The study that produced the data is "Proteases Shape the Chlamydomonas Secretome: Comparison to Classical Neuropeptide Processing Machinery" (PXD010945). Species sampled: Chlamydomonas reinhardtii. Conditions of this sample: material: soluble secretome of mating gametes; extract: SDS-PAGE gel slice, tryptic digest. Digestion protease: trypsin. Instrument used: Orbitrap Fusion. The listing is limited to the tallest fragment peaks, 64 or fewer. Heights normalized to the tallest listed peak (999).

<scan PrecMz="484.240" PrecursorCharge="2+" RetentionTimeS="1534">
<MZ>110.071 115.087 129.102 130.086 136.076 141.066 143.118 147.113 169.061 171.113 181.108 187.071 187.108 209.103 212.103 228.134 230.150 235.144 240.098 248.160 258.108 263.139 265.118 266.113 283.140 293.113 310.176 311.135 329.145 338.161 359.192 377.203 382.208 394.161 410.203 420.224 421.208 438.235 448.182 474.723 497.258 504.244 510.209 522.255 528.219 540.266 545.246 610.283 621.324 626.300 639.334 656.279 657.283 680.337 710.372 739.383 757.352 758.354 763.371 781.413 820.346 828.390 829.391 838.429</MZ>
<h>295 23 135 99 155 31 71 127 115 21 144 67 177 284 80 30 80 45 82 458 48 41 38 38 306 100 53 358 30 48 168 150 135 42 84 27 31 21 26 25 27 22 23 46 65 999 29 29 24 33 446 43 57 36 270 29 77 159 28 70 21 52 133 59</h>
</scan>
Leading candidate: EGAAVYETK (prob. 99%)
Mods: none
Elemental formula: C42H66N10O16
Intensity explained: 63%
Cleavages seen: 8 of 8
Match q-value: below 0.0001
Species: Chlamydomonas reinhardtii
Precursor neutral mass: 966.465 Da
Interpreted peaks: 129.102 is y1-H2O, 130.086 is y1-NH3, 136.076 is Imm-Y, 143.118 is internal-AV-CO, 147.113 is y1, 169.061 is b2-H2O, 171.113 is internal-AV, 187.071 is b2, 230.150 is y2-H2O, 235.144 is internal-VY-CO, 240.098 is b3-H2O, 248.160 is y2, 258.108 is b3, 263.139 is internal-VY, 265.118 is internal-YE-CO, 293.113 is internal-YE, 311.135 is b4-H2O, 329.145 is b4, 359.192 is y3-H2O, 377.203 is y3, 394.161 is internal-YET, 410.203 is b5-H2O, 522.255 is y4-H2O, 540.266 is y4, 621.324 is y5-H2O, 639.334 is y5, 710.372 is y6, 781.413 is y7, 838.429 is y8